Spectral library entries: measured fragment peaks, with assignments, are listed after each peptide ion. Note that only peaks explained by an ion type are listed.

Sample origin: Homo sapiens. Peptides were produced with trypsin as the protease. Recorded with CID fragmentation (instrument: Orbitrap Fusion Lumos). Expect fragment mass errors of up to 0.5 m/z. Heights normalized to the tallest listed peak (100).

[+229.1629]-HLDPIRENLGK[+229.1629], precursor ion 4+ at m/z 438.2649
240.8; 2 "b2^2+"
298.3; 70 "b3^2+"
367.3; 15 "b1"
368.3; 1 "b1 isotope"
376.4; 3 "y1"
386.0; 27 "y8^3+"
433.4; 7 "y2"
480.4; 3 "b2"
530.0; 2 "y7^2+"
578.6; 100 "y8^2+"
595.4; 9 "b3"
596.4; 1 "b3 isotope"
603.0; 11 "b8^2+"
636.0; 7 "y9^2+"
Probability correct: 0.99

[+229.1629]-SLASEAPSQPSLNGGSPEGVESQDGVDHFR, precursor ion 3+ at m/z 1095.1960
459.3; 21 "y3"
501.4; 12 "b3"
717.5; 46 "b5"
718.5; 15 "b5 isotope"
730.4; 55 "y6"
731.4; 18 "y6 isotope"
786.7; 31 "y14^2+"
788.5; 100 "b6"
789.6; 28 "b6 isotope"
845.5; 14 "y7"
887.2; 17 "y17^2+"
972.6; 17 "b8"
973.5; 11 "y8"
1060.6; 24 "y9"
1061.6; 15 "y9 isotope"
1072.7; 9 "a9"
1082.7; 10 "b9-H2O"
1083.8; 18 "y21-H2O^2+ or b9-NH3"
1100.6; 32 "b9"
1101.6; 17 "b9 isotope"
1189.6; 28 "y10"
1190.6; 14 "y10 isotope"
1249.0; 31 "y24^2+"
1284.8; 20 "b11"
1345.7; 16 "y12"
1346.8; 18 "b26-H2O^2+"
1397.8; 12 "b12"
1398.8; 11 "b12 isotope"
1511.9; 15 "b13"
1571.8; 44 "y14"
1572.8; 34 "y14 isotope"
1713.0; 23 "b16"
1713.9; 22 "b16 isotope"
Probability correct: 0.99

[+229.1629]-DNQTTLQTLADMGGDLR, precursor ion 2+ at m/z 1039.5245
587.4; 20 "b3"
648.4; 100 "y6"
649.4; 51 "y6 isotope"
688.4; 16 "b4"
789.5; 15 "b5"
884.5; 14 "b6-H2O"
902.5; 14 "b6"
1030.8; 40 "prec-H2O^2+"
1131.7; 14 "b8"
1159.6; 13 "y11-NH3"
1227.8; 15 "b9-NH3"
1244.7; 13 "b9"
1289.7; 14 "y12"
1430.9; 74 "b11"
1774.0; 13 "b15-NH3"
1774.9; 12 "b15-NH3 isotope"
1790.9; 29 "b15"
Probability correct: 0.99

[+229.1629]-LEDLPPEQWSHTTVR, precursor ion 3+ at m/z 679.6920
476.3; 12 "y4"
587.4; 52 "b3"
588.4; 22 "b3 isotope"
613.4; 16 "y5"
621.2; 9 "y10^2+"
669.4; 17 "y11^2+ or b9^2+"
700.5; 100 "b4 or y6"
725.8; 8 "y12^2+"
797.5; 6 "b5"
886.5; 19 "y7"
1014.6; 7 "y8"
1023.6; 12 "b7"
1151.7; 8 "b8"
1240.7; 9 "y10"
Probability correct: 0.99